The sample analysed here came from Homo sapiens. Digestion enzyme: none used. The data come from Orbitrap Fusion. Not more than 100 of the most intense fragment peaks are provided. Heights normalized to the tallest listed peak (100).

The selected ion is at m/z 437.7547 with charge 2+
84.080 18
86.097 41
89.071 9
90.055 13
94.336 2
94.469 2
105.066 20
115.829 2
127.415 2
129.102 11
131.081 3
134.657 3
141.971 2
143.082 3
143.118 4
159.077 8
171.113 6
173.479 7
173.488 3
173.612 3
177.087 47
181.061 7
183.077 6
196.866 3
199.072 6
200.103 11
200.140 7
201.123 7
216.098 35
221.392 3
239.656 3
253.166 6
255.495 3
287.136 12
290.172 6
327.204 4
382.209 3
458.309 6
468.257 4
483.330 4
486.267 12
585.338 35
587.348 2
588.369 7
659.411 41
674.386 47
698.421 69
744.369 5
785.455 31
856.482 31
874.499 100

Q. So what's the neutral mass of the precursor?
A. Take the m/z, subtract 1.00728, multiply what remains by 2, and you get 873.495 Da.

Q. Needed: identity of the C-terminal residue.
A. A, alanine.

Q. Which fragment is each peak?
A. [(84.080, "imm. K-NH3"), (86.097, "imm. L/I"), (90.055, "y1"), (143.118, "int. AV-CO"), (159.077, "y2-H2O"), (171.113, "int. AV"), (177.087, "y2"), (199.072, "b2-NH3"), (200.103, "int. QA"), (200.140, "int. AK"), (201.123, "int. LS"), (216.098, "b2"), (287.136, "b3"), (290.172, "y3"), (468.257, "b5-H2O"), (486.267, "b5"), (585.338, "b6"), (588.369, "y6"), (659.411, "y7"), (698.421, "b7"), (785.455, "b8"), (874.499, "precursor")]

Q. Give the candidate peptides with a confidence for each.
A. {"SQAKAVLSA": "99%"}

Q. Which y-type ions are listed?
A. y1, y2, y3, y6 and y7.

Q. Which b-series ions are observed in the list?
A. b2, b3, b5, b6, b7 and b8.

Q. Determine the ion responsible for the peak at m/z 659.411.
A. m/z: 659.411 | Ion: y7 | Description: the last 7 residues (AKAVLSA), charge 1+

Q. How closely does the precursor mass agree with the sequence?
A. Taking 437.7533 as the calculated m/z, the error equals +3.3 ppm.